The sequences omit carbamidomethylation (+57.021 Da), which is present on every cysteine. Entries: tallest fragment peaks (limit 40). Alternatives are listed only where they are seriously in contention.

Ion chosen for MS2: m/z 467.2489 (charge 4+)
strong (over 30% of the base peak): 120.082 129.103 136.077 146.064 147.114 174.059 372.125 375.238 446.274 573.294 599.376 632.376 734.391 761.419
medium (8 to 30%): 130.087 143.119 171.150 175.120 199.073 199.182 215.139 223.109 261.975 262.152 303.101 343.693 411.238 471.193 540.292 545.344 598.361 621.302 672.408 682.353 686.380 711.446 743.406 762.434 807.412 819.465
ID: KFVFESNGSALIGFHGR [probable]
Mods: none
Formula: C86H128N24O23
Monoisotopic mass: 1864.9584 Da
Precursor mass error: +4.3 ppm
Intensity explained: 19%
Cleavages seen: 4 of 16
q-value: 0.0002
Precursor neutral mass: 1864.966 Da
Peak labels:
  120.082 immonium F
  175.120 y1
  343.693 y6++
  375.238 b3
  573.294 y5
  686.380 y6

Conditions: Derived from Arabidopsis thaliana. The sample: strain: Col-0; genotype: wild type; material: seedlings (cotyledons); treatment: lincomycin; time: 6 days after sowing; extract: soluble protein fraction. The enzyme used for digestion was trypsin. The mass spectrometer used for acquisition was Q Exactive.